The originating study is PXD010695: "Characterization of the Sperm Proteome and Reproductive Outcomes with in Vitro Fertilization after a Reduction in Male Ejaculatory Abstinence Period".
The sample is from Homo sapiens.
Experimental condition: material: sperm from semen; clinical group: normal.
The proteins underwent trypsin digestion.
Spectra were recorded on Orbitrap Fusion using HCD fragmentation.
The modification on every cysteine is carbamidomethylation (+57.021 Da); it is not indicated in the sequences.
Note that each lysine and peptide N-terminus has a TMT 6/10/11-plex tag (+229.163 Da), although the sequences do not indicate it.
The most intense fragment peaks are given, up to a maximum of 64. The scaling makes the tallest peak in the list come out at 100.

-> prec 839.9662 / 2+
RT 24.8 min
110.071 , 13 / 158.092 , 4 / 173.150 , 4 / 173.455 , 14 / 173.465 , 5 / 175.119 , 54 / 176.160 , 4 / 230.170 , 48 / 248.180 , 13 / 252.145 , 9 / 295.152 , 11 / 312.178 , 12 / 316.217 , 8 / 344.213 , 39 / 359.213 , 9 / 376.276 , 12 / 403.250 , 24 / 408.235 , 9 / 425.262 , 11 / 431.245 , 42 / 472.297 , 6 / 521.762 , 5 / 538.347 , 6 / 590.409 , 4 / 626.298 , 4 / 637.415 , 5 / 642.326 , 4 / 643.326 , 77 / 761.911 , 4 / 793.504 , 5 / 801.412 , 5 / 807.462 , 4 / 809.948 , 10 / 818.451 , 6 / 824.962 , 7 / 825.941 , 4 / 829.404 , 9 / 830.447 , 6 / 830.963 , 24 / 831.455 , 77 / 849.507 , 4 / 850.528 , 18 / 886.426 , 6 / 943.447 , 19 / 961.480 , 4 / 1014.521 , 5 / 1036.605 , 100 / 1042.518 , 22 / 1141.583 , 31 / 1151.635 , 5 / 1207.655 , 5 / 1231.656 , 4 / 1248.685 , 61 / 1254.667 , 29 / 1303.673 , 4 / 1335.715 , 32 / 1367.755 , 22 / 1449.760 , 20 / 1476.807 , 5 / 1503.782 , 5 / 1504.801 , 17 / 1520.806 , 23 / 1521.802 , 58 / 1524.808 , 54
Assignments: imm H 110.07, y1-NH3 158.09, y1 175.12, whole tag 230.17, y2-NH3 295.15, y2 312.18, a1 316.22, b1 344.21, a2 403.25, y3-NH3 408.24, y3 425.26, b2 431.25, y4 538.35, b4-NH3 626.30, y5 637.42, b4 643.33, y7 793.50, a5 801.41, b5 829.40, prec-H2O++ 830.96, prec-NH3++ 831.46, y8 850.53, b6 886.43, b7 943.45, a8 1014.52, y9 1036.61, b8 1042.52, b9 1141.58, y10 1151.64, y11-NH3 1231.66, y11 1248.69, b10 1254.67, y12 1335.72, b11 1367.76, a12 1476.81, b12 1504.80
Proposed sequence: NSPDWGGVVILHR (very strong)
Molecular formula: C73[13C]4H120N21[15N]O20
Intensity explained: 74%
Bonds covered: 12 of 12
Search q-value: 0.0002
Protein's organism: Homo sapiens
Observed mass: 1677.918 Da